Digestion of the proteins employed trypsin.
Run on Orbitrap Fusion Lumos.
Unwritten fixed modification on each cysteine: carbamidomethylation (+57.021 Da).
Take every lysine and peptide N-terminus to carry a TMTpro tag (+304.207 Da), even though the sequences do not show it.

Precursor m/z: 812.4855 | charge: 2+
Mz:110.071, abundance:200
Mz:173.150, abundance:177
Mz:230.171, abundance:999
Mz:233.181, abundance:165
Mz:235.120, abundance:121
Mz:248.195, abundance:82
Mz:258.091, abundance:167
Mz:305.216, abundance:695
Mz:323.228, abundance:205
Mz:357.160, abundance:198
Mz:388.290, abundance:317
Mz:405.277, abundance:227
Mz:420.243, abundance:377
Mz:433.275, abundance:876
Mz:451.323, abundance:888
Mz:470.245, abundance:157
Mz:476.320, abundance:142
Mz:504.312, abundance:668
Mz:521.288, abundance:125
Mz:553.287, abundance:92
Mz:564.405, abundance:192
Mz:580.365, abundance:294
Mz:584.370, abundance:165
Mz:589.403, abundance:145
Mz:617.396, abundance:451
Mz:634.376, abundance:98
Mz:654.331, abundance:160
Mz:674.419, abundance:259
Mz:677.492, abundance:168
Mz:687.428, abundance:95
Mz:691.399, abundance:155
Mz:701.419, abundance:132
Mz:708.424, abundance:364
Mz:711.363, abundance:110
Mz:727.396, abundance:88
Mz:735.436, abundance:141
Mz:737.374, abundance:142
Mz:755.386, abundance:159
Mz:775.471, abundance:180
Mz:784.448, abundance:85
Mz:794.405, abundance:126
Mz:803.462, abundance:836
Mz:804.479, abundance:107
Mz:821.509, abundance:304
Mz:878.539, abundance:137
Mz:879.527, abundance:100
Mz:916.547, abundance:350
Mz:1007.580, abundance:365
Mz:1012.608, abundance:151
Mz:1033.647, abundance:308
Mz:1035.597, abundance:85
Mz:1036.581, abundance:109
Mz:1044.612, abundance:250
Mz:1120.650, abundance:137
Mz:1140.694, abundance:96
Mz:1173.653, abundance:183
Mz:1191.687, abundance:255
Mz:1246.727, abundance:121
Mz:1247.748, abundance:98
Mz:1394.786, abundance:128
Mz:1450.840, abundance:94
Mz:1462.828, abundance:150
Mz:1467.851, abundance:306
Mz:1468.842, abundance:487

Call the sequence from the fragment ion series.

At charge 2+, a precursor m/z of 812.4855 gives a neutral mass of 1622.956 Da.

The y series goes from the C-terminus, and its starting value is water plus a proton (19.018):
y1 451.323: +432.305 = K(+304.21)
y2 580.365: +129.042 = E
y3 708.424: +128.059 = Q
y4 821.509: +113.085 = L/I
y? 1007.580: +186.071 = a gap that fits W, or A + D, or E + G (order open)
y? 1120.650: +113.070 = L/I
y? 1191.687: +71.037 = A
From the last y ion up to MH+: 432.28 = Q with the terminal +304.21

In the b series, reading runs from the N-terminus and begins at a proton (1.007):
b1 433.275: +432.268 = Q with the terminal +304.21
b2 504.312: +71.037 = A
b3 617.396: +113.084 = L/I
b4 674.419: +57.023 = G
b5 803.462: +129.043 = E
b6 916.547: +113.085 = L/I
b7 1044.612: +128.065 = Q
b8 1173.653: +129.041 = E
MH+ minus water minus the last b ion: 432.30 = K(+304.21)

Result: QALGELQEK, 1622.949 Da (calculated). Caveat: nothing in these steps tells L from I.

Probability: 99%
Identified fragments: y1 (451.323); y2 (580.365); y3 (708.424); y4 (821.509); y6 (1007.580); y7 (1120.650); y8 (1191.687); b1 (433.275); b2 (504.312); b3 (617.396); b4 (674.419); b5 (803.462); b6 (916.547); b7 (1044.612); b8 (1173.653); y3-NH3 (691.399); y4-NH3 (804.479); a1 (405.277); a2 (476.320); a3 (589.403); a5 (775.471); intact tag (305.216)